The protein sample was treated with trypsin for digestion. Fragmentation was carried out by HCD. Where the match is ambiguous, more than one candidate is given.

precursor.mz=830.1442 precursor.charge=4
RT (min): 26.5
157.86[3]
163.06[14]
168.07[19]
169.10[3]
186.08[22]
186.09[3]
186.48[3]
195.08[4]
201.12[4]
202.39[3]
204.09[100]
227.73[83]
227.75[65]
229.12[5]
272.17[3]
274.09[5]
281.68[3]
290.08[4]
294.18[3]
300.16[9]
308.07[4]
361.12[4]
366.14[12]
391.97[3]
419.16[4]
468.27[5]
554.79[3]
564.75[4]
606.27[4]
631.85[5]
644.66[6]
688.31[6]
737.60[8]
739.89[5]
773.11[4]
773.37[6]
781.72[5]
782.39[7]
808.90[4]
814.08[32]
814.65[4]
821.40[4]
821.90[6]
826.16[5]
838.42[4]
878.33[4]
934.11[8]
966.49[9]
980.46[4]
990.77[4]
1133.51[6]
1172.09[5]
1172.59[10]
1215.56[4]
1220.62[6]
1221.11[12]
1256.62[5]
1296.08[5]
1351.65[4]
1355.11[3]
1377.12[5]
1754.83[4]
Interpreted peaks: y22(3+) = 814.08; y21(2+) M+1 = 1172.59; b3 = 300.16; y25(3+) = 934.11; y22(2+) = 1220.62; y28(4+) M+1 = 773.37; y21(2+) = 1172.09; y11(2+) = 631.85; y8(2+) = 468.27; y21(3+) = 781.72; b2 = 229.12; b8 = 878.33; y28(4+) = 773.11; a2 = 201.12; y2 = 272.17
Candidate sequences: {"VEAAM(ox)C(cam)EAPPVTDSTQHSQPTEPLAPERPR": 0.90}
Mods: oxidation on M5 and carbamidomethylation on C6
Chemical formula: C138H221N41O50S2
Calculated mass: 3316.5452 Da
Matched intensity: 18%
Backbone bonds with an ion: 8 of 29
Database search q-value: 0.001
Stretches of unproven order: V1-E2, A4-M5, C6-A8, P10-Q19, P20-E22, P23-R28, P29-R30